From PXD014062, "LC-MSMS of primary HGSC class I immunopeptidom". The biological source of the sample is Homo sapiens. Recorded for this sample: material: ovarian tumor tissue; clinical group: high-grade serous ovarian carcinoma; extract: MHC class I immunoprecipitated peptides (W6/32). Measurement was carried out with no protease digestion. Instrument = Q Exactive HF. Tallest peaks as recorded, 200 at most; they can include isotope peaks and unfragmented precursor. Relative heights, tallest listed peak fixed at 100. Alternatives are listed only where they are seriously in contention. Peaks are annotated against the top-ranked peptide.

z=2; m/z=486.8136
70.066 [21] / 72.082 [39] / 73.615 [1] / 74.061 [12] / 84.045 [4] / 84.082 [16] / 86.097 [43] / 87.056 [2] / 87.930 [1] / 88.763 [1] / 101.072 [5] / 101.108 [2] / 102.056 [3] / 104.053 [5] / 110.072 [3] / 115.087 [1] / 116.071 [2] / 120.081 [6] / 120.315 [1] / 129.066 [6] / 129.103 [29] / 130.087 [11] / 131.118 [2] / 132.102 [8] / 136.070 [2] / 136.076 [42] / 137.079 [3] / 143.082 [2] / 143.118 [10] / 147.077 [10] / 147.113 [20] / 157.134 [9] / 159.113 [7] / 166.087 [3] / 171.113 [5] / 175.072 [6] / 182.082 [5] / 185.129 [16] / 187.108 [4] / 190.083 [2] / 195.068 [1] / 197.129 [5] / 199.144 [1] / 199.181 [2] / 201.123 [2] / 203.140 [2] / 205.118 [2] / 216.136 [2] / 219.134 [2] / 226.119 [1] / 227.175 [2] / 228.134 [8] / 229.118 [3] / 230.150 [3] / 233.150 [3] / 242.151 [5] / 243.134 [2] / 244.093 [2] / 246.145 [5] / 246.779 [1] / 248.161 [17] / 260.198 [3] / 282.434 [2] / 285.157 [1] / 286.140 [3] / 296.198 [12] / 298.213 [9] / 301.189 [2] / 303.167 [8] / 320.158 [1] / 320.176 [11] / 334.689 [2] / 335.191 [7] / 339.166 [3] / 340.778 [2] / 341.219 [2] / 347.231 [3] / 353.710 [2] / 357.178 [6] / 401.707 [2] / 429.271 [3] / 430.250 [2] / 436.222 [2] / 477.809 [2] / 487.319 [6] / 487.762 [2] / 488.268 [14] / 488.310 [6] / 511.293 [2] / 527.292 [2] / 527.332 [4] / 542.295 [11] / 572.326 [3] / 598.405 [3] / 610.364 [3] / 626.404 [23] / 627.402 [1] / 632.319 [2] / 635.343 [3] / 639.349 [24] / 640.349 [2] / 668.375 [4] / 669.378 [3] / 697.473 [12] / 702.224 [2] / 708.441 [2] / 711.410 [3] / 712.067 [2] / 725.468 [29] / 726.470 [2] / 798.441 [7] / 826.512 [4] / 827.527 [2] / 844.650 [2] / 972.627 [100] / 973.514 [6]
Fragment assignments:
P immonium	70.066
V immonium	72.082
T immonium	74.061
K-NH3 immonium	84.082
a(1)	101.108
y(1)-H2O	129.103
y(1)-NH3	130.087
y(1)	147.113
b(2)	216.136
y(2)-H2O	230.150
y(2)	248.161
y(3)	347.231
precursor-H2O^2	477.809
a(6)	598.405
b(6)	626.404
a(7)	697.473
b(7)-NH3	708.441
b(7)	725.468
b(7) isotope	726.470
b(8)	826.512
precursor	972.627
Sequences that fit:
#1 KSGKPKVTK	low
#2 RILSGVVTK	very low
The evidence is split between these peptides.